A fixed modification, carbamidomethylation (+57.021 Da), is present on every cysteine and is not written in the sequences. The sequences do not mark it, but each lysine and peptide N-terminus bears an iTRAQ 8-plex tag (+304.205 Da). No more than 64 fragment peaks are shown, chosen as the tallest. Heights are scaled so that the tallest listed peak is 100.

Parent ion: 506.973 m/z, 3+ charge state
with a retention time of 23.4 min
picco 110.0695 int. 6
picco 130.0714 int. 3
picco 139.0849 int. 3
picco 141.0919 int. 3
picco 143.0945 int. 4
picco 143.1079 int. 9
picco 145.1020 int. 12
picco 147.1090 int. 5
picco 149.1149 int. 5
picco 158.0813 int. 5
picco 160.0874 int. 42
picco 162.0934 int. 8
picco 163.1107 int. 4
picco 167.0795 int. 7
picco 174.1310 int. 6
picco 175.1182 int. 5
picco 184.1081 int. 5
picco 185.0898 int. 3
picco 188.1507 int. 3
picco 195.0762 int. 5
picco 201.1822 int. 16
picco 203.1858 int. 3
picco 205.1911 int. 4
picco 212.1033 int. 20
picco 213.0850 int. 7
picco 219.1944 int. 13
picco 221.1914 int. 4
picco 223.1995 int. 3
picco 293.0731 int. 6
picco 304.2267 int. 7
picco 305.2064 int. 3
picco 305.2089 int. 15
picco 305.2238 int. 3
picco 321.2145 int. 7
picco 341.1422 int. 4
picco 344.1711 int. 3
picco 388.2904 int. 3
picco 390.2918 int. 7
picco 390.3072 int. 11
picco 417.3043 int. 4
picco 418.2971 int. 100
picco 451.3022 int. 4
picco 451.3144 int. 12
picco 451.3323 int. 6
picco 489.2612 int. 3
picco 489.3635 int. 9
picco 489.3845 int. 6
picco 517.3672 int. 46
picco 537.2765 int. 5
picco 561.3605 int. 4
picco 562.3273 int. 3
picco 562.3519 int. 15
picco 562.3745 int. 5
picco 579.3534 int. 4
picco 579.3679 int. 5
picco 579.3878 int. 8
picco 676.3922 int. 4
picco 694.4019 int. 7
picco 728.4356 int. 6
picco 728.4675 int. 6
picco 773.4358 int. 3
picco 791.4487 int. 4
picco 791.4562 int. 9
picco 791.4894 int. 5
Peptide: LVPNPDQK
Confidence: 99%
Alternatives: none close
Molecular formula: C54[13C]14H115N17[15N]2O19
Share of listed intensity explained: 46%
Bond coverage: 6 of 7
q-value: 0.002
Protein match: Thrombospondin 1 (THBS1, A0ABI7YQD1)
Location: 912-919
Observed mass: 1517.897 Da
Order not shown by the fragments: P3-N4
Assignments:
* 184.1081 = internal PN-CO
* 212.1033 = internal PN
* 213.0850 = internal PD
* 390.3072 = a1+
* 418.2971 = b1+
* 451.3144 = y1+
* 489.3635 = a2+
* 517.3672 = b2+
* 562.3519 = y2-NH3+
* 579.3679 = y2+
* 676.3922 = y3-H2O+
* 694.4019 = y3+
* 728.4675 = b4+
* 773.4358 = y4-H2O+
* 791.4562 = y4+

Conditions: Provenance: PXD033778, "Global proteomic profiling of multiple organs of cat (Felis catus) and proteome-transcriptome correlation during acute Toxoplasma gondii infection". Source organism: Felis catus. The proteins were cleaved with trypsin. The measurements were made on TripleTOF 5600.